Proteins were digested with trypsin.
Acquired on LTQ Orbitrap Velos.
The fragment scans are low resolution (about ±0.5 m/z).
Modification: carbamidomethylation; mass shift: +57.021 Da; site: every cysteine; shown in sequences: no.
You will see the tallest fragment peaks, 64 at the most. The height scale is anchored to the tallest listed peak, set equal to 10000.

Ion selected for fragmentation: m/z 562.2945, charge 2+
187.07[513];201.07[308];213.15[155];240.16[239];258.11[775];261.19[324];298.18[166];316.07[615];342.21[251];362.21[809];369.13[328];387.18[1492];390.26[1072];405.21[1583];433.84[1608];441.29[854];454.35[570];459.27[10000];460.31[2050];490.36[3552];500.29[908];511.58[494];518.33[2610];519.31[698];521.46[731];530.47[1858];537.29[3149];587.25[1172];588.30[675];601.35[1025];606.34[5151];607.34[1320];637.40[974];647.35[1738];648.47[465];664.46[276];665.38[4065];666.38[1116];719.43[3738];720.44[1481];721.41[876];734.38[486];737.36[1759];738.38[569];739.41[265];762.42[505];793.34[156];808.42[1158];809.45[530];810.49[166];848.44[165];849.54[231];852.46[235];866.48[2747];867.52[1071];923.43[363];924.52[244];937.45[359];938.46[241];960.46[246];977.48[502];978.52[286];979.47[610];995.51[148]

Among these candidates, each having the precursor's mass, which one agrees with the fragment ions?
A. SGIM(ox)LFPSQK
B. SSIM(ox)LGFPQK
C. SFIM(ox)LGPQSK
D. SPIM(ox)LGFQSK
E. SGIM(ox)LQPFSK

A, peptide SGIM(ox)LFPSQK. Series b and y, matched ions: 15 for A, 4 for B, 6 for C, 5 for D and 10 for E.

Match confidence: 99%
Peak identities: 459.27: y4, 606.34: y5, 665.38: b6, 719.43: y6, 490.36: y8^2, 866.48: y7, 518.33: b5, 460.31: y4 iso1, 647.35: b6-H2O, 433.84: y7^2, 405.21: b4, 387.18: b4-H2O, 720.44: y6 iso1, 607.34: y5 iso1, 666.38: b6 iso1, 867.52: y7 iso1, 637.40: a6, 500.29: b5-H2O, 441.29: y4-H2O, 362.21: y3, 519.31: b5 iso1, 979.47: y8, 762.42: b7, 977.48: b9, 734.38: a7, 648.47: b6-H2O iso1, 978.52: b9 iso1, 960.46: b9-NH3, 240.16: b3-H2O, 848.44: y7-H2O